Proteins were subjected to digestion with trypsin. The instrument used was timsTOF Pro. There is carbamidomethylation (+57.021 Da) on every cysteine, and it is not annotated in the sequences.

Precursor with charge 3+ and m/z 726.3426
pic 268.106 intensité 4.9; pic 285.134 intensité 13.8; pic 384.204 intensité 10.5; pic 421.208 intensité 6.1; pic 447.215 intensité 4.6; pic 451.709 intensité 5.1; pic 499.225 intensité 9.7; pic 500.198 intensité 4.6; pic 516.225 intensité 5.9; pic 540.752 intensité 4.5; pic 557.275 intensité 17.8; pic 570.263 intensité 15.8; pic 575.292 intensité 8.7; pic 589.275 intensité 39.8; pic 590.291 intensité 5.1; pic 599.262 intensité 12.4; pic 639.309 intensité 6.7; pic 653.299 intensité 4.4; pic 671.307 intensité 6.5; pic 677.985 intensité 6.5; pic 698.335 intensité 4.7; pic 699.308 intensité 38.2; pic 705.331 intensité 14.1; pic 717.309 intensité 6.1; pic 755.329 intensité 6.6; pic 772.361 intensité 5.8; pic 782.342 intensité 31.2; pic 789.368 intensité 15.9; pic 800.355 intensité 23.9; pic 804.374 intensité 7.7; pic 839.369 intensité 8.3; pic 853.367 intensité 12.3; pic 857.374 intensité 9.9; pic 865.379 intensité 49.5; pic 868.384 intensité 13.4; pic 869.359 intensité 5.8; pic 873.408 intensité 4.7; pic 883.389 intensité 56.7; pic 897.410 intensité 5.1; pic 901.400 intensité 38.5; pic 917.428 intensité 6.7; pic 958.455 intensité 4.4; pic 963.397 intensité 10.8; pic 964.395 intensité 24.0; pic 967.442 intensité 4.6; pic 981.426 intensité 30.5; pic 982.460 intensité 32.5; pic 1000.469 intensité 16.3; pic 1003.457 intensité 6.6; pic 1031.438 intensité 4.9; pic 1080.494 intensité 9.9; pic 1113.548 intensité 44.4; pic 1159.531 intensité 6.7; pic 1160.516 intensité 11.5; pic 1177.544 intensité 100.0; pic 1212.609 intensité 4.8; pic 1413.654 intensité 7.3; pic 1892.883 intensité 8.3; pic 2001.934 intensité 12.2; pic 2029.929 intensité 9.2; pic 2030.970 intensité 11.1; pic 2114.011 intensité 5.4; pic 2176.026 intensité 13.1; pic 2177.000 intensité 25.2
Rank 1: FHVDAETTVPVQMM[Oxidation]HQYK
Est. probability: 70%
Competing matches: FHVDAETTVPVQM[Oxidation]MHQYK [30%]
Neutral mass: 2176.006 Da
Ion assignments under the best match: b2 at 285.13; b3 at 384.20; y3-NH3 at 421.21; b4 at 499.23; y8 2+ at 540.75; y9-CH4SO 2+ at 557.28; b5 at 570.26; y4 at 575.29; y9 2+ at 589.28; a6 at 671.31; b6 at 699.31; a7 at 772.36; b7-H2O at 782.34; y6-CH4SO at 789.37; b7 at 800.36; y13 2+ at 804.37; y6 at 853.37; a8 at 873.41; b8-H2O at 883.39; y15 2+ at 897.41; b8 at 901.40; y7-CH4SO at 917.43; y7-NH3 at 964.40; y7 at 981.43; b9-H2O at 982.46; b9 at 1000.47; y8 at 1080.49; y9-CH4SO at 1113.55; y9-NH3 at 1160.52; y9 at 1177.54; y10-CH4SO at 1212.61; y16 at 1892.88; y17 at 2029.93; prec at 2177.00